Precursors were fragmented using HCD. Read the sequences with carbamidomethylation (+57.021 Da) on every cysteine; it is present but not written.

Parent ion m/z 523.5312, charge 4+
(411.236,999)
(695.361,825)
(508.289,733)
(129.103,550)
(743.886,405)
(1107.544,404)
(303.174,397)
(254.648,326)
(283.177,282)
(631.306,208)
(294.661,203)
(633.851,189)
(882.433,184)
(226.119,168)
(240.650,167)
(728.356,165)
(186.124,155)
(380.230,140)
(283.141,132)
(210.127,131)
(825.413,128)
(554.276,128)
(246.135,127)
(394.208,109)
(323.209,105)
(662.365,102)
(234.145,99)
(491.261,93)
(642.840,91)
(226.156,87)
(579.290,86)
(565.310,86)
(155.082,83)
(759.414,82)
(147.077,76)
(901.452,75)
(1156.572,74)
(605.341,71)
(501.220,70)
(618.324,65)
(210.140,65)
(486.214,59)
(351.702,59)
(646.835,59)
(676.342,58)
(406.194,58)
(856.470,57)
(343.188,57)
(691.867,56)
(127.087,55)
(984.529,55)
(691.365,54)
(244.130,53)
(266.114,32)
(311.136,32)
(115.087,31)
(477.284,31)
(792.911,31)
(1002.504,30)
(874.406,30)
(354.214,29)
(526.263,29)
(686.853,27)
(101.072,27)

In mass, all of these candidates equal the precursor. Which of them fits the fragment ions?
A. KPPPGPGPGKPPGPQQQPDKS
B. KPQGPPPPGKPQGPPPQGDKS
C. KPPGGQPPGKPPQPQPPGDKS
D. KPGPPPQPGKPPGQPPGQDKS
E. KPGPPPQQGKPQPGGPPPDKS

Candidate B. Matched b and y fragment ions: 5 for A, 22 for B, 11 for C, 14 for D and 8 for E.

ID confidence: very strong
Fragment annotation: 101.072 is imm Q | 127.087 is internal GP-CO | 155.082 is internal GP | 186.124 is internal GK | 226.119 is internal PQ | 226.156 is b2 | 234.145 is y2 | 244.130 is internal DK | 246.135 is b5-NH3++ | 254.648 is b5++ | 283.141 is internal PQG | 283.177 is internal PGK | 294.661 is b6-NH3++ | 303.174 is b6++ | 343.188 is b7-NH3++ | 351.702 is b7++ | 354.214 is b3 | 380.230 is internal PPGK | 394.208 is b4-NH3 | 406.194 is y4 | 411.236 is b4 | 477.284 is internal PPPGK | 491.261 is b5-NH3 | 508.289 is b5 | 526.263 is internal PQGDK | 554.276 is y11++ | 565.310 is internal PGKPQG | 605.341 is b6 | 618.324 is y12++ | 631.306 is y6 | 633.851 is b13++ | 646.835 is y13++ | 686.853 is y14-NH3++ | 695.361 is y14++ | 728.356 is y7 | 743.886 is y15++ | 825.413 is y8 | 856.470 is b9 | 882.433 is y9 | 984.529 is b20-H2O++ | 1107.544 is y11